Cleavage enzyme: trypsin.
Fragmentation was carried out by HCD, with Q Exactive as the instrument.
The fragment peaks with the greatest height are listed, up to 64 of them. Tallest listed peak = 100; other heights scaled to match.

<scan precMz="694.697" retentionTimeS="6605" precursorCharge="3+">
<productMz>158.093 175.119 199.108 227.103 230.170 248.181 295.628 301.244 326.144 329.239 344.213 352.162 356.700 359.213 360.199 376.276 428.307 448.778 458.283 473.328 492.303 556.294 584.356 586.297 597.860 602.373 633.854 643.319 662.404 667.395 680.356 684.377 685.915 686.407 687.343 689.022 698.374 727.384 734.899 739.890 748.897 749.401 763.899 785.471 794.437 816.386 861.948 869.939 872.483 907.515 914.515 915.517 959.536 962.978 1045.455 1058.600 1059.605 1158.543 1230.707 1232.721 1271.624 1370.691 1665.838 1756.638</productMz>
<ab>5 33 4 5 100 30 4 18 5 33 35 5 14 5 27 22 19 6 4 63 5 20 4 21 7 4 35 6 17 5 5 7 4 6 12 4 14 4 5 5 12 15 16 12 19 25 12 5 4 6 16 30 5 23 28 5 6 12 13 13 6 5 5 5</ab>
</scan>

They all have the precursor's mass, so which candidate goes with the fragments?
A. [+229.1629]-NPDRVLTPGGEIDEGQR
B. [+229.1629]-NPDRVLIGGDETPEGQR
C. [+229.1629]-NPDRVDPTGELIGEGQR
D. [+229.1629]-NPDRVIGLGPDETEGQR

[+229.1629]-NPDRVLIGGDETPEGQR, candidate B.

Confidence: confident, 99%
Ion assignments: y1-17 = 158.093; y1 = 175.119; cleaved tag = 230.170; b1 = 344.213; b4^2+ = 356.700; y3 = 360.199; b3 = 556.294; y5 = 586.297; b10^2+ = 633.854; y6 = 687.343; p-17^3+ = 689.022; b11^2+ = 698.374; b12-18^2+ = 739.890; b12^2+ = 748.897; b12^2+ 13C = 749.401; y14^2+ = 763.899; b5-17 = 794.437; y7 = 816.386; b14^2+ = 861.948; y16^2+ = 869.939; b6-17 = 907.515; y10 = 1045.455; y11 = 1158.543; y12 = 1271.624; y13 = 1370.691